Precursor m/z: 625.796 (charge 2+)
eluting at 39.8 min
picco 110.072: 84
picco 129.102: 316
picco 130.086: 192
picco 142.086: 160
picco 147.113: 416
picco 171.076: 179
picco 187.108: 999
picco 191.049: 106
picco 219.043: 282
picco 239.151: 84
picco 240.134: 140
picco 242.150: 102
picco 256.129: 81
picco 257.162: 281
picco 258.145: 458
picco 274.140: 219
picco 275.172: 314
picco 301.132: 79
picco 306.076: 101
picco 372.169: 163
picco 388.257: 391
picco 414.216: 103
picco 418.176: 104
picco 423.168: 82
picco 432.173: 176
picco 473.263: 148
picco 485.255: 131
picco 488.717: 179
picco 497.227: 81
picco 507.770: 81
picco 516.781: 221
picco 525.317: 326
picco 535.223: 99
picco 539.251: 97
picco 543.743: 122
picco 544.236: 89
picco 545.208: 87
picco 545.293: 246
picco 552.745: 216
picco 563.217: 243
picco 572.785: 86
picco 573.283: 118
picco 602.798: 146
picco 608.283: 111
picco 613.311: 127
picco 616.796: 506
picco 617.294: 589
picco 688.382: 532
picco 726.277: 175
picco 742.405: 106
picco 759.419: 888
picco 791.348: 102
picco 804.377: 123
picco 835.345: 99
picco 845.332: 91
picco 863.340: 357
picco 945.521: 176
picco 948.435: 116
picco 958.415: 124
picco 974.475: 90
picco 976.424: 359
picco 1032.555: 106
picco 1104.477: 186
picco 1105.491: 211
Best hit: C[Carboxymethyl]GSK[Carboxymethyl]AYHLQK - more likely than not, 75%
Neutral mass: 1249.577 Da
Identified fragments: 110.072 H immonium, 129.102 y1-H2O, 130.086 y1-NH3, 147.113 y1, 191.049 a2, 219.043 b2, 242.150 int LQ, 256.129 int SK[Carboxymethyl]-H2O, 257.162 y2-H2O, 258.145 y2-NH3, 274.140 int SK[Carboxymethyl], 275.172 y2, 301.132 int YH, 306.076 b3, 372.169 int AYH, 388.257 y3, 414.216 int YHL, 423.168 b7-H2O 2+, 432.173 b7 2+, 473.263 y7 2+, 485.255 int AYHL, 488.717 b8 2+, 507.770 y8-H2O 2+, 516.781 y8 2+, 525.317 y4, 535.223 a5, 543.743 b9-H2O 2+, 544.236 b9-NH3 2+, 545.208 b5-H2O, 545.293 y9 2+, 552.745 b9 2+, 563.217 b5, 616.796 prec-H2O 2+, 617.294 prec-H2O 2+ isotope, 688.382 y5, 726.277 b6, 759.419 y6, 835.345 a7, 845.332 b7-H2O, 863.340 b7, 945.521 y7, 948.435 a8, 958.415 b8-H2O, 976.424 b8, 1032.555 y8, 1104.477 b9

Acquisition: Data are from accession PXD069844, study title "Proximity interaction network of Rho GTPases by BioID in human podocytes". Taxon: Homo sapiens. Conditions of this sample: material: immortalized podocytes, streptavidin pulldown; treatment: BioID bait Rac1; genotype: wild type. The protein sample was treated with trypsin for digestion. Recorded on Orbitrap Fusion.